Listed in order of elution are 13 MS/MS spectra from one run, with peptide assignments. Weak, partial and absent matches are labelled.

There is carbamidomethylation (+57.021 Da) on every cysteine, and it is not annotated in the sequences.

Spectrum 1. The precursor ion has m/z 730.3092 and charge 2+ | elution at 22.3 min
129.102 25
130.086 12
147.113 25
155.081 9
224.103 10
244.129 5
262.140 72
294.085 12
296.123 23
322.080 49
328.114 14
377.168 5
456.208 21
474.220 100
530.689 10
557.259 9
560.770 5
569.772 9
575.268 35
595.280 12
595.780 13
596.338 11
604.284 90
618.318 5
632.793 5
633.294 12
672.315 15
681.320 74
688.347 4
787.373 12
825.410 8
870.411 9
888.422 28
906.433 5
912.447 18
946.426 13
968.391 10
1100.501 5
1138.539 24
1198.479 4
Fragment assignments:
129.102 → y1-H2O
130.086 → y1-NH3
147.113 → y1
155.081 → b2
224.103 → b3-H3PO4
244.129 → y2-H2O
262.140 → y2
294.085 → a3
322.080 → b3
328.114 → int PDD
377.168 → y3
456.208 → y4-H2O
474.220 → y4
557.259 → y5-H2O
560.770 → y10-H2O 2+
569.772 → y10 2+
575.268 → y5
604.284 → y11-H3PO4 2+
632.793 → y12-H3PO4 2+
681.320 → parent-H3PO4 2+
688.347 → y6
787.373 → b8-H3PO4
825.410 → y7
888.422 → b9-H3PO4
912.447 → y8
968.391 → b9-H2O
1100.501 → b11-H3PO4
1138.539 → y10
1198.479 → b11
Interpretation: PGS[Phospho]PESHLTPDDK
Match confidence: secure
Mods: phosphorylation on S3 | Monoisotopic mass: 1458.6028 Da | Precursor mass error: +0.7 ppm | Species: Bos taurus

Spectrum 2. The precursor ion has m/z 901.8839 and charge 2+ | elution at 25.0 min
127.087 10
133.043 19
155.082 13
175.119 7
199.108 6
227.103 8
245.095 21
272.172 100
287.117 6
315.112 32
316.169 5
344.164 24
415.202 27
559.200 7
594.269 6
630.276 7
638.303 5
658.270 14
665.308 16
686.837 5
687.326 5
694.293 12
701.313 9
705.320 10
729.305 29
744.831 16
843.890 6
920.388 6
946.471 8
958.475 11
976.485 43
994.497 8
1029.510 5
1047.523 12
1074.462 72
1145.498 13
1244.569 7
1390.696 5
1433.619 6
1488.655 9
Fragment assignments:
127.087 → a2
133.043 → imm(C(cam))
155.082 → b2
175.119 → y1
199.108 → int PE-CO
227.103 → int PE
245.095 → int PM[Oxidation]
272.172 → y2
287.117 → a3
315.112 → b3
344.164 → int PM[Oxidation]V
415.202 → int PM[Oxidation]VA
559.200 → b5
594.269 → b6-CH4SO
630.276 → a6
658.270 → b6
665.308 → b7-CH4SO
694.293 → y6
701.313 → a7
729.305 → b7
744.831 → y14 2+
920.388 → y8
976.485 → y10-H3PO4
1047.523 → y11-H3PO4
1074.462 → y10
1145.498 → y11
1244.569 → y12
1433.619 → b15-H3PO4
1488.655 → y14
Interpretation: GPCPM[Oxidation]VAPGPEGPST[Phospho]PR
Match confidence: probable
Also possible: GPCPM[Oxidation]VAPGPEGPS[Phospho]TPR - outside chance
The doubt is over which residue is modified.
Mods: oxidation on M5 and phosphorylation on T15 | Monoisotopic mass: 1801.7529 Da | Precursor mass error: +0.2 ppm | Species: Bos taurus

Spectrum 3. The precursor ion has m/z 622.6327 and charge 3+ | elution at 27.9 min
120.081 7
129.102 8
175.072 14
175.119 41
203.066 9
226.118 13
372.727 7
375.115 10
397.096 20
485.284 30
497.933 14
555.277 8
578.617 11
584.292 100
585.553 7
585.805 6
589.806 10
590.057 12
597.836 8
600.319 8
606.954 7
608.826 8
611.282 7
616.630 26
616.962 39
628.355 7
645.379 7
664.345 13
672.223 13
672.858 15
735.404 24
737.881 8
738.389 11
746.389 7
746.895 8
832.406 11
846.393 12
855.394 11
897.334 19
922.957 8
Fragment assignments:
120.081 → imm(F)
175.072 → a2
175.119 → y1
203.066 → b2
226.118 → int PQ
372.727 → y6 2+
397.096 → b4
485.284 → y8 2+
555.277 → y15 3+
584.292 → y16 3+
597.836 → y10 2+
616.630 → parent-H2O 3+
616.962 → parent-NH3 3+
628.355 → y5-NH3
645.379 → y5
672.223 → b7
735.404 → y13 2+
846.393 → b16 2+
897.334 → b9
Interpretation: DSGDFGAPQPQVQSVRR plus a sodium ion in place of a proton (+21.982 Da), site not determined
Match confidence: uncertain

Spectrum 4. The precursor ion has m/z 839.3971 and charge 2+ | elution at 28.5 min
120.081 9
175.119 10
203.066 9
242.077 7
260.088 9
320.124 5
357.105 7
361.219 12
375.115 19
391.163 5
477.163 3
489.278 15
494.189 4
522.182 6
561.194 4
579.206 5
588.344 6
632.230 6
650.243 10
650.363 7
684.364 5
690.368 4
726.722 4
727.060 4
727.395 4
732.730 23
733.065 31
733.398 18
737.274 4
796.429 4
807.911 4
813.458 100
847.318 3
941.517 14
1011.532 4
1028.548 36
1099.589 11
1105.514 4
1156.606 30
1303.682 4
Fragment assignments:
120.081 → imm(F)
175.119 → y1
203.066 → b2
242.077 → b3-H2O
260.088 → b3
320.124 → int GDF
357.105 → b4-H2O
361.219 → y3
375.115 → b4
391.163 → int DFGA
489.278 → y4
494.189 → a5
522.182 → b5
561.194 → b6-H2O
579.206 → b6
588.344 → y5
632.230 → b7-H2O
650.243 → b7
737.274 → b8
796.429 → y7-NH3
813.458 → y7
847.318 → b9-H2O
941.517 → y8
1028.548 → y9
1099.589 → y10
1156.606 → y11
1303.682 → y12
Interpretation: DSGDFGASQPQVQSVR
Match confidence: favoured

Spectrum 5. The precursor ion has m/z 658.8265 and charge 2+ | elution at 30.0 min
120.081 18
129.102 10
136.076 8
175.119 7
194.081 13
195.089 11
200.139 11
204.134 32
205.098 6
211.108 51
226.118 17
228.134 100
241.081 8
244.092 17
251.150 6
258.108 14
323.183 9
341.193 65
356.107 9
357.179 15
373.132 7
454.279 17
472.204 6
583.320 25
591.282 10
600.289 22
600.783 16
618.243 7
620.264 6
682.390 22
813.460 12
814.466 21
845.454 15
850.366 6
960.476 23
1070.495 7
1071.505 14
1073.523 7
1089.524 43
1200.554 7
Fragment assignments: nothing assigned
Interpretation: not identified

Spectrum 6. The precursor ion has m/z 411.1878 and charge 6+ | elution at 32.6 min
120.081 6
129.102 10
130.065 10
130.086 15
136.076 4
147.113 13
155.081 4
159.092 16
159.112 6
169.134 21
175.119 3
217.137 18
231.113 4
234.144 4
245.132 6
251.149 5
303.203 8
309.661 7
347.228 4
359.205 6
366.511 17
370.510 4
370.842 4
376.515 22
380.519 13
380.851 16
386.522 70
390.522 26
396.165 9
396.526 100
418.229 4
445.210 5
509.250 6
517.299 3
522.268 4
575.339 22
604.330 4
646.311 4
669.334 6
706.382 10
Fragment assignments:
120.081 → imm(F)
129.102 → y1-H2O
130.086 → y1-NH3
147.113 → y1
159.092 → imm(W)
303.203 → y3
396.165 → b3-NH3
418.229 → y4
445.210 → b7-NH3 2+
509.250 → b4-NH3
517.299 → y5
604.330 → y6
646.311 → b5-NH3
Interpretation: QFHLHWGSSDDHGSEHSVDGVK with an M+1 precursor
Match confidence: uncertain

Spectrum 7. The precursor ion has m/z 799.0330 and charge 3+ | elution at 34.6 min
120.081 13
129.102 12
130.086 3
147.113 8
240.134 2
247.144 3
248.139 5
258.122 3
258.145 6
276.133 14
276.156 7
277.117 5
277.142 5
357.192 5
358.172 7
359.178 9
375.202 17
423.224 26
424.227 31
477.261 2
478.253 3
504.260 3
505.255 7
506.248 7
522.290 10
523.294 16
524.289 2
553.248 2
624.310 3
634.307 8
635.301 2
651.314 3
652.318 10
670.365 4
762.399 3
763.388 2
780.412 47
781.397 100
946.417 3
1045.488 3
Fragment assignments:
120.081 → imm(F)
129.102 → y1-H2O
130.086 → y1-NH3
147.113 → y1
248.139 → a2
258.122 → b2-H2O
258.145 → y2-H2O
276.133 → b2
276.156 → y2
624.310 → y5
651.314 → b5
946.417 → y16 2+
Interpretation: KM[Oxidation]EVFDDDVPSFHAHGYQEK
Match confidence: uncertain

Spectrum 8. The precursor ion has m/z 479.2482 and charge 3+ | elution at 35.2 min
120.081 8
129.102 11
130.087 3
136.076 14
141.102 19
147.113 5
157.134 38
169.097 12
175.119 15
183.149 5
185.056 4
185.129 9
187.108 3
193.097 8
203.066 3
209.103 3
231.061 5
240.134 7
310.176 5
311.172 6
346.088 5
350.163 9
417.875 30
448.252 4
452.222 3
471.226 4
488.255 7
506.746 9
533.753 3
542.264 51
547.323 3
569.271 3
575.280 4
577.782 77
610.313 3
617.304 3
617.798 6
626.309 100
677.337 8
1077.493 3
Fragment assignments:
136.076 → imm(Y)
141.102 → int PA-CO
157.134 → a2
169.097 → int PA
175.119 → y1
185.129 → b2
240.134 → int PAA
311.172 → int PAAA
417.875 → y12 3+
452.222 → y3
471.226 → y8 2+
506.746 → y9 2+
533.753 → y10-NH3 2+
542.264 → y10 2+
569.271 → y11-NH3 2+
575.280 → int PAAAIE[Cation:Na]
577.782 → y11 2+
617.304 → y12-H2O 2+
617.798 → y12-NH3 2+
626.309 → y12 2+
677.337 → y6
Interpretation: ALPAAAIEGPAYNR and a sodium ion in place of a proton (+21.982 Da), position not fixed by the fragments
Match confidence: probable
Species: Bos taurus

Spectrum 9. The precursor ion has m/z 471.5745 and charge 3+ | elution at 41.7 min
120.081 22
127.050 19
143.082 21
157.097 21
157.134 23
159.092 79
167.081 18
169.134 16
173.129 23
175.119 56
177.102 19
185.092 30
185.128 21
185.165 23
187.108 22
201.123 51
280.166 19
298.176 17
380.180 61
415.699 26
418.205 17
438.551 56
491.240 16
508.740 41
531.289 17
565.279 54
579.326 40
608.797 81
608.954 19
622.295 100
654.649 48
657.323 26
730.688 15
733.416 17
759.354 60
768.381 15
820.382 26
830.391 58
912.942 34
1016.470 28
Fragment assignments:
120.081 → imm(F)
157.097 → int PS-CO
159.092 → imm(W)
167.081 → int PS-H2O
169.134 → a2
173.129 → int SL-CO
175.119 → y1
185.092 → int PS
201.123 → int SL
280.166 → int PSL-H2O
298.176 → int PSL
380.180 → y6 2+
415.699 → y7 2+
418.205 → y3
438.551 → y11 3+
508.740 → y8 2+
565.279 → y4
608.797 → y10 2+
622.295 → y5
657.323 → y11 2+
759.354 → y6
830.391 → y7
1016.470 → y8
Interpretation: VPSLWAHGFQDR
Match confidence: secure
Mods: none | Monoisotopic mass: 1411.6997 Da | Precursor mass error: +1.4 ppm | Species: Bos taurus

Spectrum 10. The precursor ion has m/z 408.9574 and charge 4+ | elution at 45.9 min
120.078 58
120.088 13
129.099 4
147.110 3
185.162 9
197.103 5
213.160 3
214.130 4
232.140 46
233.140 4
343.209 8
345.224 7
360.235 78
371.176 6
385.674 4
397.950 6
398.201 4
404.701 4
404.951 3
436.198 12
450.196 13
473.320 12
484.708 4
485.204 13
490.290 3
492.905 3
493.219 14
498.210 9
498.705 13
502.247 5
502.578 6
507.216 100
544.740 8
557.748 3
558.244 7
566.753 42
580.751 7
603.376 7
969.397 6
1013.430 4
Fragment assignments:
120.078 → imm(F)
147.110 → y1
343.209 → y3-NH3
360.235 → y3
404.701 → parent-NH3 4+
404.951 → parent-NH3 4+ isotope
473.320 → y4
1013.430 → b8
Interpretation: LTIFEQENFLGRK with a calcium ion in place of two protons (+37.947 Da); the site is not settled
Match confidence: uncertain

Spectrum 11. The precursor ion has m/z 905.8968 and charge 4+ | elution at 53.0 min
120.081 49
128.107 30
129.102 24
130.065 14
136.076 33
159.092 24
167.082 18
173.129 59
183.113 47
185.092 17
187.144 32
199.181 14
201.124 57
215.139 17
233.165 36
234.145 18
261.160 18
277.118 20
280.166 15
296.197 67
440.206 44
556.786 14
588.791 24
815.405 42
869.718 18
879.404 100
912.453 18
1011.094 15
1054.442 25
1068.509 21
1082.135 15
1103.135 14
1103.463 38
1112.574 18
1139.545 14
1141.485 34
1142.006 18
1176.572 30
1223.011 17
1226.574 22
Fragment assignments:
120.081 → imm(F)
129.102 → y1-H2O
136.076 → imm(Y)
159.092 → imm(W)
167.082 → int PS-H2O
173.129 → a2
183.113 → b2-H2O
185.092 → int PS
187.144 → int TL-CO
201.124 → b2
215.139 → int TL
233.165 → int LF-CO
234.145 → y2
261.160 → int LF
277.118 → int FE
296.197 → b3-H2O
440.206 → y8 2+
588.791 → y11 2+
815.405 → y8-CH4SO
879.404 → y8
1103.135 → y28 3+
1103.463 → y28 3+ isotope
1112.574 → y11-CH4SO
1176.572 → y11
1223.011 → b20 2+
Interpretation: VTLFEGENFQGCKFELNDDYPSLPSM[Oxidation]GWASK with a calcium ion in place of two protons (+37.947 Da) (unlocalised)
Match confidence: outside chance

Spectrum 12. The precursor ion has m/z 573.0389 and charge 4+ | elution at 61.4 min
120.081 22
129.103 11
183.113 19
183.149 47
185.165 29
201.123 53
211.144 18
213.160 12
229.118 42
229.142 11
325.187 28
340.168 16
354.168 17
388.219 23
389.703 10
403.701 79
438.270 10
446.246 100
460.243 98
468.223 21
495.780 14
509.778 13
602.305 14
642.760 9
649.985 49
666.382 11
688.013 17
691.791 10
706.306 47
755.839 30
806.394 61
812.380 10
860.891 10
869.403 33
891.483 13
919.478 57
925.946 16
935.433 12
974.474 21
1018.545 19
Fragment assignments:
129.103 → y1-H2O
201.123 → a2
229.118 → b2
325.187 → int PIN
388.219 → y4
438.270 → int LPIN
666.382 → b6
706.306 → y13 2+
755.839 → y14 2+
812.380 → y15 2+
860.891 → y16-NH3 2+
869.403 → y16 2+
925.946 → y17 2+
974.474 → y18 2+
Interpretation: LDLPINIVGLAPLCENMPSGK, carrying a calcium ion in place of two protons (+37.947 Da) at an undetermined site
Match confidence: uncertain

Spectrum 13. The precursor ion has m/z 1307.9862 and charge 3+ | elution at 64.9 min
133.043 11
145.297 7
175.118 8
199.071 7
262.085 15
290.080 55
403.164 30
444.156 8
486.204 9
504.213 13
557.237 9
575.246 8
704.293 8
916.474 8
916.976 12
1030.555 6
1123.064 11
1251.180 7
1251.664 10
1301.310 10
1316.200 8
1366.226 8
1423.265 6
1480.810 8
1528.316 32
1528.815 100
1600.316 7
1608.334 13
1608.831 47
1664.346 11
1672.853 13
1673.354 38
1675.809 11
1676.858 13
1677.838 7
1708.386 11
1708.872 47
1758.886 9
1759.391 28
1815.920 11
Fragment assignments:
133.043 → a1
175.118 → y1
262.085 → a2
290.080 → b2
403.164 → b3
486.204 → b4-H2O
504.213 → b4
557.237 → b5-H2O
575.246 → b5
704.293 → b6
916.474 → y16 2+
916.976 → y16 2+ isotope
1251.180 → y22 2+
1301.310 → parent-NH3 3+
1366.226 → y24 2+
1528.316 → y27 2+
1528.815 → y27 2+ isotope
1608.334 → y28 2+
1608.831 → y28 2+ isotope
1664.346 → y29-NH3 2+
1672.853 → y29 2+
1673.354 → y29 2+ isotope
1758.886 → y31 2+
1759.391 → y31 2+ isotope
Interpretation: CELTAECPNLTESLLEKVGSIQVESGPWLAFERR with an M+3 precursor
Match confidence: uncertain
Also possible: CELTAECPNLTESLLEKVGSIQ[Deamidated]VESGPWLAFERR with an M+2 precursor - outside chance; CELTAECPN[Deamidated]LTESLLEKVGSIQVESGPWLAFERR with an M+2 precursor - outside chance
Deamidation and a 13C precursor both add about 1 Da.
Species: Bos taurus

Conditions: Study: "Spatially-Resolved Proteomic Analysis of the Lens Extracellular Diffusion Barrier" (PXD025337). The sample comes from Bos taurus. Sample details: material: lens cortex (laser capture microdissected). The digest was prepared with trypsin. Spectra from Q Exactive Plus, fragmentation method HCD.